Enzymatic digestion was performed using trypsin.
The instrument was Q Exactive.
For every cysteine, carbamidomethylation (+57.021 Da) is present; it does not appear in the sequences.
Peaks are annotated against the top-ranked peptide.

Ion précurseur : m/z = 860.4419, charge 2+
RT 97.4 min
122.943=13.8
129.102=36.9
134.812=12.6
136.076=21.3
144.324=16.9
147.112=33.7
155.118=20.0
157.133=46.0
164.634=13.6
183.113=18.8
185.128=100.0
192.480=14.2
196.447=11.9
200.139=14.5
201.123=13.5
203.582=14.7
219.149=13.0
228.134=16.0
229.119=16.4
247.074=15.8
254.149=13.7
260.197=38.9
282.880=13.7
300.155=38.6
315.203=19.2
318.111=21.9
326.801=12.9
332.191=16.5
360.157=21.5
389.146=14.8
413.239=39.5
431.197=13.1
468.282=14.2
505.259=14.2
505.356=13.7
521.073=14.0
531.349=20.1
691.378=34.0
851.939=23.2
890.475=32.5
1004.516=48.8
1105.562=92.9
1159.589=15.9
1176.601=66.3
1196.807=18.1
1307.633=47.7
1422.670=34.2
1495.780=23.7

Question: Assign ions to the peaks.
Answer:
| m/z | ion |
|---|---|
| 185.128 | b2 |
| 1105.562 | y10 |
| 1176.601 | y11 |
| 1004.516 | y9 |
| 1307.633 | y12 |
| 157.133 | a2 |
| 413.239 | b4 |
| 260.197 | y2 |
| 300.155 | internal ALD |
| 129.102 | y1-H2O |
| 1422.670 | y13 |
| 691.378 | y6 |
| 147.112 | y1 |
| 890.475 | y8 |
| 318.111 | internal DMA |
| 360.157 | internal LDM |
| 531.349 | y5 |
| 183.113 | internal SL-H2O |
| 229.119 | internal LD |
| 247.074 | internal DM |
| 201.123 | internal SL |
| 431.197 | internal ALDM |

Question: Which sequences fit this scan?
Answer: LALDMATNAQCASLLK
Probability: 99%
Could also be: n/a

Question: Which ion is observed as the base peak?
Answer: The peak at m/z 185.128 is the ion b2, which here means the first 2 residues (LA), charge 1+.

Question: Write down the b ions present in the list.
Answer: b2 and b4.

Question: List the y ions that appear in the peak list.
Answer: y1, y2, y5, y6, y8, y9, y10, y11, y12 and y13.